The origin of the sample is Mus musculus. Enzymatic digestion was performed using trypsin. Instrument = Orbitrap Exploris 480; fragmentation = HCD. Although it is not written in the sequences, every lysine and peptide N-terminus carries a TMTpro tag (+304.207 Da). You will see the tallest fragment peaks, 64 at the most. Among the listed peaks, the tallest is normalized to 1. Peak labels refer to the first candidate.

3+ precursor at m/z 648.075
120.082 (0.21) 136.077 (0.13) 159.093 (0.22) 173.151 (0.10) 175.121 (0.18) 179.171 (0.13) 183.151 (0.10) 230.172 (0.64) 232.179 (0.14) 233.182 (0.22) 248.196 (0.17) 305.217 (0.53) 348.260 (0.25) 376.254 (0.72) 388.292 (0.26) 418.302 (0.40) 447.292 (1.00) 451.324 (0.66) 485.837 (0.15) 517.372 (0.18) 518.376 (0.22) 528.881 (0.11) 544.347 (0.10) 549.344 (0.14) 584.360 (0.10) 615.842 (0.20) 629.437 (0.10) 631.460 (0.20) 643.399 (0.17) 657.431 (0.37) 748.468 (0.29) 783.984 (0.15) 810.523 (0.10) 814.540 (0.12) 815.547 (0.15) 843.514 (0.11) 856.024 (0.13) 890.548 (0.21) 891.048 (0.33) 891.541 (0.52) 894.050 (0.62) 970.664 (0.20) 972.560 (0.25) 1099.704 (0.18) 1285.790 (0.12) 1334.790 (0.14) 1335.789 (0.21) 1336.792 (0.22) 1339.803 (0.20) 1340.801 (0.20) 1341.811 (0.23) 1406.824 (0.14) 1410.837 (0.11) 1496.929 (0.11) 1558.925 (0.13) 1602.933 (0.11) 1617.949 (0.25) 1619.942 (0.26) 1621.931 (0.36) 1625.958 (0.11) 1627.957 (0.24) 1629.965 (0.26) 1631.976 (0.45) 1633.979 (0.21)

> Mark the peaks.
Imm-W 159.093; cleaved tag 305.217; a1 348.260; b1 376.254; b2 447.292; y1 451.324; y3^2+ 485.837; b3 544.347; a4 629.437; y5^2+ 643.399; b4 657.431; y7^2+ 748.468; y8^2+ 783.984; b5 843.514; y3 970.664; b6 972.560; y4 1099.704; y5 1285.790

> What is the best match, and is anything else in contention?
AAPLWESKK
Chance of being right: 0.99